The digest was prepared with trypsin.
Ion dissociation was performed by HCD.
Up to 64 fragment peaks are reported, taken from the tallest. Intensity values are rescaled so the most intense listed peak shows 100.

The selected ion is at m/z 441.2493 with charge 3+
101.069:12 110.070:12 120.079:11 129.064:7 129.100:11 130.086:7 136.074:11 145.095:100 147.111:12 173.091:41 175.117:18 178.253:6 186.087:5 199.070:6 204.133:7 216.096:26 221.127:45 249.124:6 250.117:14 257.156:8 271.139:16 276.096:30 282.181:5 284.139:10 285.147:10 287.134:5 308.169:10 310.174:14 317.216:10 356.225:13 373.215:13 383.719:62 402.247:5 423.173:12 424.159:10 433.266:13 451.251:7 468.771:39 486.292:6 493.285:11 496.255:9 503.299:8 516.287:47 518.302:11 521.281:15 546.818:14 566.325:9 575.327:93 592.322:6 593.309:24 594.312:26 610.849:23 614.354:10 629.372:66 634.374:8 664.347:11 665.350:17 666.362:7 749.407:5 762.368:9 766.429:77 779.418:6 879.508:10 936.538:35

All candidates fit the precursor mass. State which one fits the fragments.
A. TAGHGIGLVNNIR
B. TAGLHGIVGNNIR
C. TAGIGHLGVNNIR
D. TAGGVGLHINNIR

Result: D, TAGGVGLHINNIR. Looking at matched b and y ions, we get 7 for A, 7 for B, 7 for C and 15 for D.

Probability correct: 0.99
Peaks accounted for: {"175.117": "y1", "402.247": "y3", "516.287": "y4", "629.372": "y5", "766.429": "y6", "383.719": "y6++", "879.508": "y7", "936.538": "y8", "468.771": "y8++", "518.302": "y9++", "546.818": "y10++", "575.327": "y11++", "610.849": "y12++", "173.091": "b2", "287.134": "b4", "749.407": "y6-NH3", "145.095": "a2", "101.069": "int. AG-CO", "129.064": "int. AG", "186.087": "int. AGG", "271.139": "int. GGVG", "308.169": "int. GLH", "110.070": "imm. H"}